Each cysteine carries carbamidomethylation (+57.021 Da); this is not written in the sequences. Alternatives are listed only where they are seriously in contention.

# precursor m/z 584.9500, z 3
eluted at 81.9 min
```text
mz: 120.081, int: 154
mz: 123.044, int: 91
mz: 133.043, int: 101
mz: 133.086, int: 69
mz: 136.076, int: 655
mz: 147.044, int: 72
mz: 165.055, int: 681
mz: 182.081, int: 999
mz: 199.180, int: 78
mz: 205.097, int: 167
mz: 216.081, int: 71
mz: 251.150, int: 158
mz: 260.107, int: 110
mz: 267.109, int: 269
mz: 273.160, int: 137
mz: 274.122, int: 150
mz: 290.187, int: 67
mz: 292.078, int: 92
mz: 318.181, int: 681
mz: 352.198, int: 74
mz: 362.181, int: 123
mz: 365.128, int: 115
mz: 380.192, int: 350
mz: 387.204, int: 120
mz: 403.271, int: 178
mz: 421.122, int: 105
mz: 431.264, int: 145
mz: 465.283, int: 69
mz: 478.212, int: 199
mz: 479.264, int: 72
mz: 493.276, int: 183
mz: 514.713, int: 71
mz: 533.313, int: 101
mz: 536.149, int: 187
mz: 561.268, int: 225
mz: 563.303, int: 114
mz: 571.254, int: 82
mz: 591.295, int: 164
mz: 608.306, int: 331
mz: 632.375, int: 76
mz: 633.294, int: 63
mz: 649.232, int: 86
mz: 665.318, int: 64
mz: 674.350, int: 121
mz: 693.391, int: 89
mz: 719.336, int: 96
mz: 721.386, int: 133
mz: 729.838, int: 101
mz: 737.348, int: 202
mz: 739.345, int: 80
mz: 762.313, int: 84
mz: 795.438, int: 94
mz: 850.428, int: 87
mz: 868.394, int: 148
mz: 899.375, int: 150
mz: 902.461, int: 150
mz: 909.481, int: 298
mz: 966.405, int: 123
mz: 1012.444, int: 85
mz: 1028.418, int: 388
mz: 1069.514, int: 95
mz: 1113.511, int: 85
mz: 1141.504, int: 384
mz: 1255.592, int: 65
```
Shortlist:
  FGIICMEDLIHEIY	99%
Modifications: only the fixed ones
Formula: C80H121N17O23S2
Monoisotopic mass: 1751.8263 Da
Share of listed intensity explained: 48%
Protein match: Large ribosomal subunit protein uL30 (Rpl7, P14148)
Position in protein: 204-217
Observed mass: 1751.828 Da
Order not fixed by the main ion series: F1-G2, M6-E7
Peaks accounted for:
```text
mz: 120.081, int: 154 [immonium F]
mz: 123.044, int: 91 [none]
mz: 133.043, int: 101 [immonium C(cam)]
mz: 133.086, int: 69 [none]
mz: 136.076, int: 655 [immonium Y]
mz: 147.044, int: 72 [none]
mz: 165.055, int: 681 [none]
mz: 182.081, int: 999 [y1]
mz: 199.180, int: 78 [none]
mz: 205.097, int: 167 [b2]
mz: 216.081, int: 71 [none]
mz: 251.150, int: 158 [none]
mz: 260.107, int: 110 [none]
mz: 267.109, int: 269 [none]
mz: 273.160, int: 137 [none]
mz: 274.122, int: 150 [none]
mz: 290.187, int: 67 [a3]
mz: 292.078, int: 92 [none]
mz: 318.181, int: 681 [b3]
mz: 352.198, int: 74 [none]
mz: 362.181, int: 123 [int. IHE-18]
mz: 365.128, int: 115 [none]
mz: 380.192, int: 350 [int. IHE]
mz: 387.204, int: 120 [int. IIC]
mz: 403.271, int: 178 [a4]
mz: 421.122, int: 105 [int. CME]
mz: 431.264, int: 145 [b4]
mz: 465.283, int: 69 [none]
mz: 478.212, int: 199 [none]
mz: 479.264, int: 72 [int. DLIH]
mz: 493.276, int: 183 [int. LIHE]
mz: 514.713, int: 71 [none]
mz: 533.313, int: 101 [none]
mz: 536.149, int: 187 [int. CMED]
mz: 561.268, int: 225 [y4]
mz: 563.303, int: 114 [a5]
mz: 571.254, int: 82 [none]
mz: 591.295, int: 164 [b5]
mz: 608.306, int: 331 [none]
mz: 632.375, int: 76 [none]
mz: 633.294, int: 63 [none]
mz: 649.232, int: 86 [none]
mz: 665.318, int: 64 [b11^2]
mz: 674.350, int: 121 [y5]
mz: 693.391, int: 89 [none]
mz: 719.336, int: 96 [none]
mz: 721.386, int: 133 [none]
mz: 729.838, int: 101 [b12^2]
mz: 737.348, int: 202 [none]
mz: 739.345, int: 80 [none]
mz: 762.313, int: 84 [none]
mz: 795.438, int: 94 [none]
mz: 850.428, int: 87 [none]
mz: 868.394, int: 148 [none]
mz: 899.375, int: 150 [none]
mz: 902.461, int: 150 [y7]
mz: 909.481, int: 298 [none]
mz: 966.405, int: 123 [b8]
mz: 1012.444, int: 85 [none]
mz: 1028.418, int: 388 [none]
mz: 1069.514, int: 95 [none]
mz: 1113.511, int: 85 [none]
mz: 1141.504, int: 384 [none]
mz: 1255.592, int: 65 [none]
```

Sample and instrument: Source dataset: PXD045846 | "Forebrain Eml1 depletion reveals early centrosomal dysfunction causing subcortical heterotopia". Sample: Mus musculus. The sample: strain: Neuro2A; material: cells; genotype: BioID-EML1 wild type; treatment: biotin; dose: 0.05 mM; extract: streptavidin pull-down of biotinylated proteins. Cleavage enzyme: trypsin. Mass spectrometer Q Exactive, fragmentation HCD.